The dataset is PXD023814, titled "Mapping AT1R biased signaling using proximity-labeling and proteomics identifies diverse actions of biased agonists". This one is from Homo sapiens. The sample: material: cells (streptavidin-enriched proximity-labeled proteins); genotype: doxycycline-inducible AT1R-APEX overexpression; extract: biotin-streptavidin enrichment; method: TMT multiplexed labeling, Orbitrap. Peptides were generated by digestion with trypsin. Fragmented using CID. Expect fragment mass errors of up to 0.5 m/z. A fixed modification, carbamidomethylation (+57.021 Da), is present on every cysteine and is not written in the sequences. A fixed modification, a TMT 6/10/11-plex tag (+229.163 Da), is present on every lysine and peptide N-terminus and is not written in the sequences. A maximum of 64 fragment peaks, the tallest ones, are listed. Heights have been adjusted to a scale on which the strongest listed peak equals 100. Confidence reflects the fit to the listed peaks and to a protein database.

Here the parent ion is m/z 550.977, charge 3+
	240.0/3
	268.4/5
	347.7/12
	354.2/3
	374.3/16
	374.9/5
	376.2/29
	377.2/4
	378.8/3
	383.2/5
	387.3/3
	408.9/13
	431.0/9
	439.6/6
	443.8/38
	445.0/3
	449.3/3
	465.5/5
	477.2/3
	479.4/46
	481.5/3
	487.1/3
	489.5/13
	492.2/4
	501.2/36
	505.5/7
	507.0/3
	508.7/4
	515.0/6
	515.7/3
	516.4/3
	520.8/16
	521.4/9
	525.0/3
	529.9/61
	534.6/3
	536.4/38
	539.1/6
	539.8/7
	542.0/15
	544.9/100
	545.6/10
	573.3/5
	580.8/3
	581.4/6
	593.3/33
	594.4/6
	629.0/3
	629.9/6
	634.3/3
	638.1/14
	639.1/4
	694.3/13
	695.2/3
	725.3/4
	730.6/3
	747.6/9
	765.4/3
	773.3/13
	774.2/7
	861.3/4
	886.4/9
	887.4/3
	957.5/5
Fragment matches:
376.2: y1
536.4: y2
593.3: y3
694.3: y4
347.7: y4^2+
765.4: y5
383.2: y5^2+
439.6: y6^2+
539.8: y8^2+
573.3: b3
773.3: b5
886.4: b6
443.8: b6^2+
957.5: b7
479.4: b7^2+
529.9: b8^2+
638.1: b10^2+
374.3: y5-H2O^2+
520.8: b8-H2O^2+
544.9: precursor-H2O^3+
377.2: y1 isotope
594.4: y3 isotope
695.2: y4 isotope
774.2: b5 isotope
887.4: b6 isotope
Ranking:
#1 DDISILATGCK	99%
Calculated mass: 1649.9064 Da
Explained intensity: 68%
Bonds covered: 7 of 10
Protein match: TP53-binding protein 1 (TP53BP1, Q12888)
Protein positions: 595-605
Species: Homo sapiens
Precursor neutral mass: 1649.909 Da
Residues the ladder does not order: D1-I3, S4-I5